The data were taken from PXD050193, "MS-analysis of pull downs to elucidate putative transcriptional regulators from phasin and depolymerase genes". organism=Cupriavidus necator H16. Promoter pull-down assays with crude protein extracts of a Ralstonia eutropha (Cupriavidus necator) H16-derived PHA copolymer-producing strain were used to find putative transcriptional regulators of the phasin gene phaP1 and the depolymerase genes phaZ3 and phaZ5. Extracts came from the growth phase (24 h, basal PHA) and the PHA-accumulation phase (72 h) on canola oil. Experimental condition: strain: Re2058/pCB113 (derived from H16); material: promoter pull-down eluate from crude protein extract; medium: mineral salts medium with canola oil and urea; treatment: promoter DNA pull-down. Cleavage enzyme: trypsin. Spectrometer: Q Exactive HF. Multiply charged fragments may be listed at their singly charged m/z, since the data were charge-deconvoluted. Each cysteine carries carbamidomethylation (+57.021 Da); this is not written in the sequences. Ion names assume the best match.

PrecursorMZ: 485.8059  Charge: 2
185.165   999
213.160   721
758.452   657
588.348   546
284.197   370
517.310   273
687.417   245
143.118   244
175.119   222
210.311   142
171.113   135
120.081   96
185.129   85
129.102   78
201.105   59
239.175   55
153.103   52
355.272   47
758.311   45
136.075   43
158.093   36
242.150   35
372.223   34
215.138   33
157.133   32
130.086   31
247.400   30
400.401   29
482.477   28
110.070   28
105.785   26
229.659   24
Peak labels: y1 +R = 175.119; y5 = 517.310; y6 +A = 588.348; y7 +V = 687.417; y8 +A = 758.452; b2 +VL = 213.160; b3 +A = 284.197; y1-NH3 = 158.093; y3-NH3 = 372.223; a2 = 185.165; int(AV-CO) = 143.118; int(LA-CO) = 157.133; int(AV) = 171.113; int(LA) = 185.129; int(TL) = 215.138; int(AVA) = 242.150
Best match: VLAVAGATLR, probability 0.99
Modified residues: none | Elemental formula: C43H79N13O12 | Error: +0.1 ppm | Bond coverage: 5 of 9 | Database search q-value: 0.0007 | Measured neutral mass: 969.597 Da